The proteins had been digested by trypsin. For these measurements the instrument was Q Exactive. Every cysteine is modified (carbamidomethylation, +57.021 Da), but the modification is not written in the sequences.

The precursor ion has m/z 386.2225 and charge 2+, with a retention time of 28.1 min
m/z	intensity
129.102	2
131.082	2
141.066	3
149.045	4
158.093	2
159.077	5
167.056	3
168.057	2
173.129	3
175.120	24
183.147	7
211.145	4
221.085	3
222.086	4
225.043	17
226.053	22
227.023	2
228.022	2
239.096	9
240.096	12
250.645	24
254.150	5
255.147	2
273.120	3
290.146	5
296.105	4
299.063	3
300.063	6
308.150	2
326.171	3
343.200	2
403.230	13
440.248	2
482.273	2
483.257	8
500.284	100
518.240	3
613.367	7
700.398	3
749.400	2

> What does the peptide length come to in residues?
7 residues long.

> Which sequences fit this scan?
ASIPLDR - high

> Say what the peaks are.
175.120 → y1
290.146 → y2
403.230 → y3
500.284 → y4
250.645 → y4 2+
613.367 → y5
700.398 → y6
159.077 → b2
158.093 → y1-NH3
273.120 → y2-NH3
482.273 → y4-H2O
483.257 → y4-NH3
141.066 → b2-H2O
254.150 → b3-H2O
131.082 → a2
211.145 → IP internal
326.171 → PLD internal

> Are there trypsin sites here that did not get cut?
It has none.

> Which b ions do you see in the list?
b2.

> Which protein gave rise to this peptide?
Conserved domain protein (BruAb2_0638, Q577Y5), residues 404 to 410 (not unique: other genes encoding it, 1).

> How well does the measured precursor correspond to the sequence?
m/z (calc) = 386.2216; error = +2.3 ppm.